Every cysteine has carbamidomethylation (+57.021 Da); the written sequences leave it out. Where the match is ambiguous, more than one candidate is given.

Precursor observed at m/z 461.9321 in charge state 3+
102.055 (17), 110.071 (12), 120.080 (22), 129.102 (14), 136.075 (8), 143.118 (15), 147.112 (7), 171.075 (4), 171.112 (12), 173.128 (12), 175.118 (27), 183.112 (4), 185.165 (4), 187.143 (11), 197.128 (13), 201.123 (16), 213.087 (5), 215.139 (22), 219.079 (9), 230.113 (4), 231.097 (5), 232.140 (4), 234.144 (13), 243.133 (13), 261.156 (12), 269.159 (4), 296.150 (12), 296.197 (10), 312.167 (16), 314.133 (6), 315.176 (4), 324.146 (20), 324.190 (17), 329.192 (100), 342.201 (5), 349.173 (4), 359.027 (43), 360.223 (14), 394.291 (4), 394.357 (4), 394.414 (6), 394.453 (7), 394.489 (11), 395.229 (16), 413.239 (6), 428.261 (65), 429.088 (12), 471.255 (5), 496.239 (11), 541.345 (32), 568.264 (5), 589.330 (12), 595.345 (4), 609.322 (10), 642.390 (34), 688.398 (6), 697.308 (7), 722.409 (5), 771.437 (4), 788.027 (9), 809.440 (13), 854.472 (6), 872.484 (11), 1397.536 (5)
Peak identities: y1 175.118, y2 232.140, y3 329.192, y4 428.261, y5 541.345, y6 642.390, y7 771.437, y8 872.484, b2 243.133, b3 342.201, b4 413.239, y3-NH3 312.167, y8-H2O 854.472, b3-H2O 324.190, b4-H2O 395.229, b6-H2O 595.345, a1 102.055, a2 215.139, internal-VA-CO 143.118, internal-VA 171.112, internal-VP 197.128, internal-TE-H2O 213.087, internal-TE 231.097
Best candidate: ELVAVTETIVPGR (99%)
Mods: none | Molecular formula: C61H106N16O20 | Theoretical neutral mass: 1382.7769 Da | Precursor mass error: -1.8 ppm | Bond coverage: 11 of 12 | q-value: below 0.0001 | Protein match: Spectrin alpha chain (A0A5K4F8H0) | Protein positions: 1092-1104 | Species: Schistosoma mansoni | Observed mass: 1382.774 Da
Probable second peptide in the scan: LSLIFDSK (2+, m/z 461.76): y1 147.112, b2 201.123, y2 234.144, y3 349.173, y4 496.239, y5 609.322, y6 722.409, y7 809.440

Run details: The analysed material came from Schistosoma mansoni. Recorded for this sample: material: esophageal fragment of adult worm; time: adult, 45 days after mouse infection. Proteolytic enzyme: trypsin. Tandem mass spectra were obtained on Q Exactive HF.